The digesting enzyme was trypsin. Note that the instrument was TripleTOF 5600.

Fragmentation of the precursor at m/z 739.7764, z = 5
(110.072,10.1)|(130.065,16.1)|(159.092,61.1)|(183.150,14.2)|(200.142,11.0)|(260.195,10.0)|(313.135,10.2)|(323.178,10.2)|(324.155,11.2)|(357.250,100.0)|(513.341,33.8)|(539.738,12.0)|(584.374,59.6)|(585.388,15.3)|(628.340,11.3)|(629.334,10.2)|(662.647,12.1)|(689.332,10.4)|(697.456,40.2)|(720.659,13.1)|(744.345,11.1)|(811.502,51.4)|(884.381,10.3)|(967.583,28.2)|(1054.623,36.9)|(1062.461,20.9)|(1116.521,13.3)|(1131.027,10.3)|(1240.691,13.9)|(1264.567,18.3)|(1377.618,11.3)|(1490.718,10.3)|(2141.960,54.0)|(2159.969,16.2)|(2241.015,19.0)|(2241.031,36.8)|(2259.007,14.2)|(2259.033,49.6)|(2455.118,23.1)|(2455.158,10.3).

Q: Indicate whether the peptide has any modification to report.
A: Yes. To report: carbamidomethylation on C8.

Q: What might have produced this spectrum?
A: LGIHSESC[+57.0215]HGWILGEHGDSSVPVWSGVNIAGVPLK [almost certain, 99%]

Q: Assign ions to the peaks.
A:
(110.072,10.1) [Imm-H]|(130.065,16.1) [unknown]|(159.092,61.1) [Imm-W]|(183.150,14.2) [unknown]|(200.142,11.0) [unknown]|(260.195,10.0) [y_2]|(313.135,10.2) [unknown]|(323.178,10.2) [unknown]|(324.155,11.2) [unknown]|(357.250,100.0) [y_3]|(513.341,33.8) [y_5]|(539.738,12.0) [b_10++]|(584.374,59.6) [y_6]|(585.388,15.3) [unknown]|(628.340,11.3) [unknown]|(629.334,10.2) [unknown]|(662.647,12.1) [b_18+++]|(689.332,10.4) [b_12++]|(697.456,40.2) [y_7]|(720.659,13.1) [b_20+++]|(744.345,11.1) [unknown]|(811.502,51.4) [y_8]|(884.381,10.3) [b_8]|(967.583,28.2) [y_10]|(1054.623,36.9) [y_11]|(1062.461,20.9) [unknown]|(1116.521,13.3) [unknown]|(1131.027,10.3) [unknown]|(1240.691,13.9) [y_12]|(1264.567,18.3) [b_11]|(1377.618,11.3) [b_12]|(1490.718,10.3) [b_13]|(2141.960,54.0) [b_20-H2O]|(2159.969,16.2) [b_20]|(2241.015,19.0) [b_21-H2O]|(2241.031,36.8) [unknown]|(2259.007,14.2) [unknown]|(2259.033,49.6) [b_21]|(2455.118,23.1) [unknown]|(2455.158,10.3) [b_23].

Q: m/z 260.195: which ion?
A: The annotation at m/z 260.195 is y_2, which stands for the last 2 residues (LK), charge 1+.